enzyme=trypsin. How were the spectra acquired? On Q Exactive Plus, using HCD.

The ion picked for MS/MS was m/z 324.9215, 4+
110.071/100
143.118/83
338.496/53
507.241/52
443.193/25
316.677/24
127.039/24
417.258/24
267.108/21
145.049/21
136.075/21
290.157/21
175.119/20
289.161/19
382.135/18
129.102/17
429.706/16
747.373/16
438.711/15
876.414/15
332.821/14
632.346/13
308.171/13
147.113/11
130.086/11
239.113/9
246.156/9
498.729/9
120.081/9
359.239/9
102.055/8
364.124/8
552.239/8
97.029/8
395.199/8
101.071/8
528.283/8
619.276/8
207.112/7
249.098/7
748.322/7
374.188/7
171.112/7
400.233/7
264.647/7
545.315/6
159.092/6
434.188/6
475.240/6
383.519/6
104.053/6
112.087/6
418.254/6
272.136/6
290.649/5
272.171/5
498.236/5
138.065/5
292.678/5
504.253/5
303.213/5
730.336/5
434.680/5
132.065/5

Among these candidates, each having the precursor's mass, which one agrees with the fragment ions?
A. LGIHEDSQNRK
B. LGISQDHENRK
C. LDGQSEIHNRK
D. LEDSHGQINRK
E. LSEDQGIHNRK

(A)

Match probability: 0.99
Peak labels: 147.113 [y1], 303.213 [y2], 417.258 [y3], 545.315 [y4], 632.346 [y5], 316.677 [y5^2+], 747.373 [y6], 374.188 [y6^2+], 876.414 [y7], 438.711 [y7^2+], 507.241 [y8^2+], 338.496 [y8^3+], 395.199 [y10^3+], 171.112 [b2], 129.102 [y1-H2O], 130.086 [y1-NH3], 400.233 [y3-NH3], 528.283 [y4-NH3], 264.647 [y4-NH3^2+], 429.706 [y7-H2O^2+], 498.236 [y8-H2O^2+], 498.729 [y8-NH3^2+], 143.118 [a2], 239.113 [internal HE-CO], 249.098 [internal HE-H2O], 267.108 [internal HE], 308.171 [internal GIH], 364.124 [internal HED-H2O], 382.135 [internal HED], 101.071 [immonium Q], 102.055 [immonium E], 110.071 [immonium H], 112.087 [immonium R-NH3]